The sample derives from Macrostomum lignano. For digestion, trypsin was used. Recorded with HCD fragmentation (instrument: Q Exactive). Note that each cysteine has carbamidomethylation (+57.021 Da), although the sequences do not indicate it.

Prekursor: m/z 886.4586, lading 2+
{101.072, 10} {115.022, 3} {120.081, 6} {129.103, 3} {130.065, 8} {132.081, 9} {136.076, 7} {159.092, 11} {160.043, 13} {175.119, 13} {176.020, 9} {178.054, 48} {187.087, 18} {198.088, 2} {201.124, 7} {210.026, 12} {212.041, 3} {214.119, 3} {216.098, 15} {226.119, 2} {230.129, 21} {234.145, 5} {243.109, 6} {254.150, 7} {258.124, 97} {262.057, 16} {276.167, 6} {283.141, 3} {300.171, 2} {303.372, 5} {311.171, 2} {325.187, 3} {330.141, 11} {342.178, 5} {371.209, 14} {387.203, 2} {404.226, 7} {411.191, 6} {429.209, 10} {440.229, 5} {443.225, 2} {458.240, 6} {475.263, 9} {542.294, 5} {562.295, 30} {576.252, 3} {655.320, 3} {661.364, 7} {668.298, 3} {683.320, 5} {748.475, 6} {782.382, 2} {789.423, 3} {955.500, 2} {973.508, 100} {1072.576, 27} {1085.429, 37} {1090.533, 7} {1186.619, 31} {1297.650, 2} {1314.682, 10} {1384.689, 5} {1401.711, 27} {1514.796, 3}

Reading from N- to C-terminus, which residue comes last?
Arginine (R)

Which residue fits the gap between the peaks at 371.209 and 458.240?
The residue matching the gap of 87.031 is serine (S), residue mass 87.032.

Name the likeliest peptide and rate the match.
* AWLSQNVSPQVSAQTR, 0.99

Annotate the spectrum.
imm. Q (101.07), imm. W (159.09), y1 (175.12), internal-SQ-H2O (198.09), internal-LS (201.12), internal-NV (214.12), internal-SQ (216.10), internal-PQ (226.12), a2 (230.13), internal-QN (243.11), b2 (258.12), y2 (276.17), internal-WL (300.17), internal-PQV (325.19), internal-SQN (330.14), internal-QNV (342.18), b3 (371.21), y3-NH3 (387.20), y3 (404.23), internal-SQNV (429.21), b4-H2O (440.23), internal-LSQN (443.23), b4 (458.24), y4 (475.26), y5 (562.30), y6 (661.36), b6-NH3 (683.32), b7-NH3 (782.38), y7 (789.42), y9-H2O (955.50), y9 (973.51), y10 (1072.58), y11 (1186.62), b12 (1297.65), y12 (1314.68), y13-NH3 (1384.69), y13 (1401.71), y14 (1514.80)

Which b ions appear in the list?
b2, b3, b4 and b12.

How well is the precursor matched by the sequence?
We calculate m/z 886.4579, so the error is +0.8 ppm.

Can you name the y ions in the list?
y1, y2, y3, y4, y5, y6, y7, y9, y10, y11, y12, y13 and y14.